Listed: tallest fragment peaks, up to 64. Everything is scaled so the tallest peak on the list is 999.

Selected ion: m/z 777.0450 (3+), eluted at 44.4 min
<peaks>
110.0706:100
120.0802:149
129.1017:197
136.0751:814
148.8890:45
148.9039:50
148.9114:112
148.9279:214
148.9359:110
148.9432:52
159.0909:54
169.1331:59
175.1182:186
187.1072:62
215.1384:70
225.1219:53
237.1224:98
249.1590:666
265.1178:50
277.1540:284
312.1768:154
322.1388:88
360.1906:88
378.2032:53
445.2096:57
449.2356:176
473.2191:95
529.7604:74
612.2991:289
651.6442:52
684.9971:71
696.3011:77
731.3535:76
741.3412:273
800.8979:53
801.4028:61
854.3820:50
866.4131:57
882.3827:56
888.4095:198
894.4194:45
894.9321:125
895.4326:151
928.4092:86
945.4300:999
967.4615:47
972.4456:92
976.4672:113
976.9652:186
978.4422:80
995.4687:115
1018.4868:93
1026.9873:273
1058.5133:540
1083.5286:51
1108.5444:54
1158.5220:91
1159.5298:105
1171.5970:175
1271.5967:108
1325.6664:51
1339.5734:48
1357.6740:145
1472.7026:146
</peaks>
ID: YLTYGMKDWLLGFEYHHR, probability 99%
PTMs: none | Monoisotopic mass: 2328.1150 Da | Matched intensity: 80% | Protein: Capsule assembly Wzi family protein (CTM58_01600, A0A2M8TSK0) | Position in protein: 340-357 | Observed mass: 2328.113 Da | Residues the ladder does not order: G5-M6
Assignments:
<peaks>
110.0706:100 "imm(H)"
120.0802:149 "imm(F)"
129.1017:197 "none"
136.0751:814 "imm(Y)"
148.8890:45 "none"
148.9039:50 "none"
148.9114:112 "none"
148.9279:214 "none"
148.9359:110 "none"
148.9432:52 "none"
159.0909:54 "imm(W)"
169.1331:59 "none"
175.1182:186 "y1"
187.1072:62 "none"
215.1384:70 "int LT"
225.1219:53 "y3++"
237.1224:98 "int TY-CO"
249.1590:666 "a2"
265.1178:50 "int TY"
277.1540:284 "b2"
312.1768:154 "y2"
322.1388:88 "int TYG"
360.1906:88 "b3-H2O"
378.2032:53 "b3"
445.2096:57 "none"
449.2356:176 "y3"
473.2191:95 "y7++"
529.7604:74 "y8++"
612.2991:289 "y4"
651.6442:52 "none"
684.9971:71 "y16+++"
696.3011:77 "none"
731.3535:76 "none"
741.3412:273 "y5"
800.8979:53 "y12++"
801.4028:61 "y12++ isotope"
854.3820:50 "none"
866.4131:57 "none"
882.3827:56 "none"
888.4095:198 "y6"
894.4194:45 "none"
894.9321:125 "y14++"
895.4326:151 "y14++ isotope"
928.4092:86 "y7-NH3"
945.4300:999 "y7"
967.4615:47 "y15-H2O++"
972.4456:92 "b8"
976.4672:113 "y15++"
976.9652:186 "y15++ isotope"
978.4422:80 "none"
995.4687:115 "none"
1018.4868:93 "none"
1026.9873:273 "y16++"
1058.5133:540 "y8"
1083.5286:51 "y17++"
1108.5444:54 "none"
1158.5220:91 "b9"
1159.5298:105 "b9 isotope"
1171.5970:175 "y9"
1271.5967:108 "none"
1325.6664:51 "none"
1339.5734:48 "none"
1357.6740:145 "y10"
1472.7026:146 "y11"
</peaks>

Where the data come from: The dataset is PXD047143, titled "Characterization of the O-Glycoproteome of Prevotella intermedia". The analysed material came from Prevotella intermedia ATCC 25611 = DSM 20706. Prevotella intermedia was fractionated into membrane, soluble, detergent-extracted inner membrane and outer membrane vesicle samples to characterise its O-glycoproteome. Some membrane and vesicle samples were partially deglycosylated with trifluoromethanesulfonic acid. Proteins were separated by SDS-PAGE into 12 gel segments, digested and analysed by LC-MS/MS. Proteins were subjected to digestion with trypsin. Which instrument? Orbitrap Fusion Lumos.